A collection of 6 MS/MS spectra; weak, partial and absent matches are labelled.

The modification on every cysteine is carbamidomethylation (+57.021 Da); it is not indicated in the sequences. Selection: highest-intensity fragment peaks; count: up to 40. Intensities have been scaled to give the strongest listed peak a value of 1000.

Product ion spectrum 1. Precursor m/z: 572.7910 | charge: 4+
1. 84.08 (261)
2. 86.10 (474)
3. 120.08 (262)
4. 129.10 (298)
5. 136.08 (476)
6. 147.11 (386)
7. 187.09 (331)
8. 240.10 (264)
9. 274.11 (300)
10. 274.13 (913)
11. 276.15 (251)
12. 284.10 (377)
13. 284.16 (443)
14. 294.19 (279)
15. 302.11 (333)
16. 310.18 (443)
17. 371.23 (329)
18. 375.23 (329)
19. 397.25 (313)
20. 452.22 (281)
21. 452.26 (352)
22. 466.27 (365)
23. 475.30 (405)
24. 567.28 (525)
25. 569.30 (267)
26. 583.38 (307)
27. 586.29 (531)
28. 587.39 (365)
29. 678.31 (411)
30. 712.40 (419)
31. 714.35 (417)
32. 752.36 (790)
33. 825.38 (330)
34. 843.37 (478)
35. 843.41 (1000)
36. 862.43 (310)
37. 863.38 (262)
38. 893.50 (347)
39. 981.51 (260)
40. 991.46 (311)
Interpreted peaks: 752.36 (y7); 567.28 (y5); 86.10 (imm(L/I)); 284.16 (b3); 712.40 (b7); 678.31 (y6-NH3); 147.11 (y1); 466.27 (b5-H2O); 452.26 (y4); 397.25 (b4); 991.46 (y9-NH3); 862.43 (y8-H2O); 274.11 (internal DAS); 294.19 (y2); 569.30 (internal PPSSTV); 120.08 (imm(F)); 863.38 (y8-NH3); 84.08 (imm(K-NH3))
Proposed peptides:
1. SPVISIDPPSSTVQQGQDASFK - high
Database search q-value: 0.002

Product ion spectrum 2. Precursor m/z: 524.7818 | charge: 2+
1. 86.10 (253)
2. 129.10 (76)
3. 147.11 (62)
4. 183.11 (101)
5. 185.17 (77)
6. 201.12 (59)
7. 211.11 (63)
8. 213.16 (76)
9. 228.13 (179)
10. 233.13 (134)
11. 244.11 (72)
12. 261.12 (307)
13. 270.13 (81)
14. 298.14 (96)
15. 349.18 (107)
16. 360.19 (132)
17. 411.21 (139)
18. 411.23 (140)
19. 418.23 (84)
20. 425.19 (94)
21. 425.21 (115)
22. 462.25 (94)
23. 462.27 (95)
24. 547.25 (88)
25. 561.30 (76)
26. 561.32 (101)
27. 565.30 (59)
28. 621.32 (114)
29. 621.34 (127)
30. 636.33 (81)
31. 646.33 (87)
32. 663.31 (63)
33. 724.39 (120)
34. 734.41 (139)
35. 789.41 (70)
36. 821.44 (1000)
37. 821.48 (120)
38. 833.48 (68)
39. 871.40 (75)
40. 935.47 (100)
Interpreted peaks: 821.44 (y7); 86.10 (imm(L/I)); 228.13 (b2); 360.19 (internal PYV); 724.39 (y6); 349.18 (y3); 561.32 (y5); 935.47 (y8); 462.25 (y4); 129.10 (y1-H2O); 147.11 (y1)
Proposed peptides:
1. INPYVLSDK - very high
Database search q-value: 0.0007

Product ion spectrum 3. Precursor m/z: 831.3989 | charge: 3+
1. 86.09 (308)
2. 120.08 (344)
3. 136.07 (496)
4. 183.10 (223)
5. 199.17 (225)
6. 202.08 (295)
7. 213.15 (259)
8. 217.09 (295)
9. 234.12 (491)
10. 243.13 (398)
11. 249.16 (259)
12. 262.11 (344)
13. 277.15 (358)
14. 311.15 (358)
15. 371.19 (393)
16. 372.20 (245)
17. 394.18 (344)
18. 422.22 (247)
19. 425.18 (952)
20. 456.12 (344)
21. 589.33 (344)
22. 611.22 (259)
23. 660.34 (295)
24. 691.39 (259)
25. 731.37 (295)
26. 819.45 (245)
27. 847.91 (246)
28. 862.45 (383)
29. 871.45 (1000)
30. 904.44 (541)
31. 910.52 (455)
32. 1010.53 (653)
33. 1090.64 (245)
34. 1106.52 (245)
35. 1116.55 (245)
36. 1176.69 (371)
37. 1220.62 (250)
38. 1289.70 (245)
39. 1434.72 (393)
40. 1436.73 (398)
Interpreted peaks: 1010.53 (y18++); 904.44 (y16++); 910.52 (y9); 1436.73 (y13); 589.33 (y6); 847.91 (y15++)
Proposed peptides:
1. DGNGEVLLEEFSEYIHAQVASGK - high
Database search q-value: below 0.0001

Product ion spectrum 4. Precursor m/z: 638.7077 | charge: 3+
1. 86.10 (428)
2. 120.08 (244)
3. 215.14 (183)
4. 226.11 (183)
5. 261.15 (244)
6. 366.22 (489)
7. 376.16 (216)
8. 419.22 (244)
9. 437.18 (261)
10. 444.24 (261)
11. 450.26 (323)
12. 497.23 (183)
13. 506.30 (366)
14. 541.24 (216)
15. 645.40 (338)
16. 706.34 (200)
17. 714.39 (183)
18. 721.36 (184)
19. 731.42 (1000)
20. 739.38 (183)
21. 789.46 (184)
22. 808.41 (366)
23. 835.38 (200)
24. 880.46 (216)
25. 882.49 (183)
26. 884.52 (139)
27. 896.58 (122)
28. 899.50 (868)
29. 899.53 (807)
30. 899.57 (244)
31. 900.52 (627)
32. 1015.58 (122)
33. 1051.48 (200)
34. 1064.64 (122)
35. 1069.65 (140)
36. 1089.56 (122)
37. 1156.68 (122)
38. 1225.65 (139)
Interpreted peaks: 731.42 (y6); 899.50 (y8); 366.22 (y6++); 86.10 (imm(L/I)); 645.40 (b6); 450.26 (y8++); 714.39 (y6-NH3); 882.49 (y8-NH3); 884.52 (b9-H2O)
Proposed peptides:
1. FLLTGLLSGLPAPQFAIR - low

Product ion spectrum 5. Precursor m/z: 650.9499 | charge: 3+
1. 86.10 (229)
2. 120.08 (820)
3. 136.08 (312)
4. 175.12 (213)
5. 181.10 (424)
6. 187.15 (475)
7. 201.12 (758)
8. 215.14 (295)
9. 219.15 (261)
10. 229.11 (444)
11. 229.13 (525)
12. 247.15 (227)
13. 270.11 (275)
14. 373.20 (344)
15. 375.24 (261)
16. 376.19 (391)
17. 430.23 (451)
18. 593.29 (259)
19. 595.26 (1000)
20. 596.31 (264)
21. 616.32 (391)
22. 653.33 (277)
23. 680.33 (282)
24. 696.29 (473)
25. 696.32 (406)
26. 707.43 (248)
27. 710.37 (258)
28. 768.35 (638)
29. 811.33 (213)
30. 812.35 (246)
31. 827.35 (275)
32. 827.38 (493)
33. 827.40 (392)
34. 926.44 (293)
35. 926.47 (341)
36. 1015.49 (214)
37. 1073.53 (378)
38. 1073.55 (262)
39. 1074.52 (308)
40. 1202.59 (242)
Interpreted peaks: 595.26 (y4); 120.08 (imm(F)); 187.15 (a2); 696.32 (y5); 136.08 (imm(Y)); 175.12 (y1); 811.33 (y6)
Proposed peptides:
1. TLSPGDSFSTFDTPYCR - high
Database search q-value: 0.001

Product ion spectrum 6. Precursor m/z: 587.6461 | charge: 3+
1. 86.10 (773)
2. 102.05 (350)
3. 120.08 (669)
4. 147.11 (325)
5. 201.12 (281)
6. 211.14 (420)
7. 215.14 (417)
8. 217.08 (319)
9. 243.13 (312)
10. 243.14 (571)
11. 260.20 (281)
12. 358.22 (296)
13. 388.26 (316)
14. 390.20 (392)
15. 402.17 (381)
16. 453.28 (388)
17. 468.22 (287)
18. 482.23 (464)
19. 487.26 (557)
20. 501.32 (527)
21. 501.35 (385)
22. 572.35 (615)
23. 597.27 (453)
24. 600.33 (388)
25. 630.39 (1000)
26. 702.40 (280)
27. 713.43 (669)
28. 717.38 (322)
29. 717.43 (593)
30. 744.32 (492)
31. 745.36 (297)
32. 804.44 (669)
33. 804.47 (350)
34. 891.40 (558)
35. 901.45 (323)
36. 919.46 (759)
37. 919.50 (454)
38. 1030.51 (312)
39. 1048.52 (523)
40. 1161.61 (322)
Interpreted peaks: 630.39 (y5); 86.10 (imm(L/I)); 919.46 (y8); 120.08 (imm(F)); 713.43 (b6); 804.44 (y7); 572.35 (a5); 717.43 (y6); 487.26 (b4); 1048.52 (y9); 211.14 (internal PI); 215.14 (a2); 390.20 (b3); 600.33 (b5); 102.05 (imm(E)); 147.11 (y1); 901.45 (y8-H2O); 1161.61 (y10); 388.26 (y3); 1030.51 (y9-H2O); 260.20 (y2)
Proposed peptides:
1. IEFPILEDSSELQLK - very high
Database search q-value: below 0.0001

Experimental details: Species: Homo sapiens. Deep one-shot shotgun proteome profiling of an adult human dermal fibroblast cell line using a two-meter monolithic silica C18 capillary column without prefractionation. Triplicate measurements were merged to build a customised protein database for a project on iPS cells. Proteins were proteolysed with trypsin. The mass spectrometer used for acquisition was TripleTOF 5600.